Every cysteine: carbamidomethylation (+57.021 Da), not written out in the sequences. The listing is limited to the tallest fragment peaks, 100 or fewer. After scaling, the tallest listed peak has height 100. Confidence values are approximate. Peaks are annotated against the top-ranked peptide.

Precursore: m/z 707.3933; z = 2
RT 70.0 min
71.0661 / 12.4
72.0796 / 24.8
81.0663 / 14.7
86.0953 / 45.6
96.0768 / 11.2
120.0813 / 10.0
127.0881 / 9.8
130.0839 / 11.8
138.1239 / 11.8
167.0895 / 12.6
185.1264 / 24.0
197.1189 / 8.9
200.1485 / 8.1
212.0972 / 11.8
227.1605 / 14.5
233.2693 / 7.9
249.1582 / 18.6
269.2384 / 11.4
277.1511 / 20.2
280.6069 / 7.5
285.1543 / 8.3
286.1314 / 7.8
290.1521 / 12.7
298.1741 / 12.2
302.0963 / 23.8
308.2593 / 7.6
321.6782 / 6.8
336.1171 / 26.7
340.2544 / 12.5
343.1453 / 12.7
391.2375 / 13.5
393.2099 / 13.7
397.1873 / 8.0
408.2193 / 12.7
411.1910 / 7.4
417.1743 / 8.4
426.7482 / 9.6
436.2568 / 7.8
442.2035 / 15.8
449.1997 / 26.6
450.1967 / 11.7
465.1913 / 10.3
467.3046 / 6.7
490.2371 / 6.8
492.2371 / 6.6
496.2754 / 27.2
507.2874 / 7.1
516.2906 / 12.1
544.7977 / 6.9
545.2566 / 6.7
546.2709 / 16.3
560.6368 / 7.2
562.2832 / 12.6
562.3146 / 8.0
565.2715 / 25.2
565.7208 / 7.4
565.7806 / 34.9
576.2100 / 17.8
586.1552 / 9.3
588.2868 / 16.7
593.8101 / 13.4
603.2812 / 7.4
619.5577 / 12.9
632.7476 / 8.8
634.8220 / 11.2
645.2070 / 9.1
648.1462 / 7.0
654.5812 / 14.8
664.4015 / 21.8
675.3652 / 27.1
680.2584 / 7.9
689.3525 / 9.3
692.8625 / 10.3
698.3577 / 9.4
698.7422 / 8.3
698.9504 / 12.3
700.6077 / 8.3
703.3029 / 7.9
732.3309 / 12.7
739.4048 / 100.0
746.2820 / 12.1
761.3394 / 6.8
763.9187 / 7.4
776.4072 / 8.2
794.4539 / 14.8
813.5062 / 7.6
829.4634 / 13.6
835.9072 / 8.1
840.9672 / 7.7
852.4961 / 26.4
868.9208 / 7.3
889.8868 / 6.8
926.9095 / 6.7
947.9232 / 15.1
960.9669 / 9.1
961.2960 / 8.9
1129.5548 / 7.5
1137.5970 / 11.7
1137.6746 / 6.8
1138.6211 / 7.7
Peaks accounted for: 321.6782 = y6++, 739.4048 = y7 +P, 852.4961 = y8 +I, 426.7482 = y8++, 277.1511 = b2 +IY, 449.1997 = b4 +GD, 562.2832 = b5 +I, 675.3652 = b6 +I, 249.1582 = a2, 336.1171 = internal-YGD, 86.0953 = imm. L/I
Peptide matches:
1. IYGDIIPPALADR (90%)
Modified residues: none; Monoisotopic mass: 1412.7664 Da; From protein: Succinate-semialdehyde dehydrogenase (L484_019242, W9RD35); Stretches of unproven order: I1-Y2, G3-D4, P8-R13

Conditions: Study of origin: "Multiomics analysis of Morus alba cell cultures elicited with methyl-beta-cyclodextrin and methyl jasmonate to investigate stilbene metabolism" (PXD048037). The sample material stems from Morus alba. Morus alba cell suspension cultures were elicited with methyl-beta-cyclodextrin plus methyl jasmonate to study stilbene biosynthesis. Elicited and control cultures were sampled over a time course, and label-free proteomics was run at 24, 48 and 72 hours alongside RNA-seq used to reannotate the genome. Digestion: trypsin. Which instrument and fragmentation? 6550 iFunnel Q-TOF LC/MS and CID.